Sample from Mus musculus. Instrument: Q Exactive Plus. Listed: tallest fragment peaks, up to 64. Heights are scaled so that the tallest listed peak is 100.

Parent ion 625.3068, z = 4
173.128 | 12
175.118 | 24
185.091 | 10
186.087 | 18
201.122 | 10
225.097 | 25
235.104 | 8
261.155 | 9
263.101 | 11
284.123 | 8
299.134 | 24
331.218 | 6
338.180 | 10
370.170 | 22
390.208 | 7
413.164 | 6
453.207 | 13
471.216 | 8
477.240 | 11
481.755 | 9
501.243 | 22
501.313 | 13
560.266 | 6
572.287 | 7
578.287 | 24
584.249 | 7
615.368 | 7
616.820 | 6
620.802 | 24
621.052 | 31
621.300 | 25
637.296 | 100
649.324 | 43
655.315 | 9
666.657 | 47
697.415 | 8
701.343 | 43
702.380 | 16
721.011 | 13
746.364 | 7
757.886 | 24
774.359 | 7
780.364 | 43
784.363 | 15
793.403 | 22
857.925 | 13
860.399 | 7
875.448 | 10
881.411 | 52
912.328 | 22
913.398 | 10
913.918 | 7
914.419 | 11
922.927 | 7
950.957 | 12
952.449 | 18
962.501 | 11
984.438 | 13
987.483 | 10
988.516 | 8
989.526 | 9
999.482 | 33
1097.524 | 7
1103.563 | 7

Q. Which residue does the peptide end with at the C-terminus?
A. Arginine, R.

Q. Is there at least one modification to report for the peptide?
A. Yes. The peptide carries the following: carbamidomethylation on C13.

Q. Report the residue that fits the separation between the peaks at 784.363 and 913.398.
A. The gap equals 129.035 and corresponds to glutamate (E), which has a residue mass of 129.043.

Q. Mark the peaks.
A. 175.118 [y_1], 860.399 [y_8], 637.296 [y_11^2], 701.343 [y_12^2], 757.886 [y_13^2], 793.403 [y_14^2], 857.925 [y_15^2], 572.287 [y_15^3], 950.957 [y_17^2], 999.482 [y_18^2], 666.657 [y_18^3], 721.011 [y_19^3], 225.097 [b_2], 338.180 [b_3], 501.243 [b_4], 655.315 [b_6], 784.363 [b_7], 913.398 [b_8], 984.438 [b_9], 1097.524 [b_10], 620.802 [parent-18^4], 621.052 [parent-17^4], 173.128 [internal-SI-28], 186.087 [internal-NA], 201.122 [internal-SI], 284.123 [internal-PGE], 413.164 [internal-PGEE], 621.300 [parent-17^4 M+1]

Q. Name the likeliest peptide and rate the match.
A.
1) HSIYPGEEAIKPC[Carbamidomethyl]RPMTNNAGR (confidence 0.99)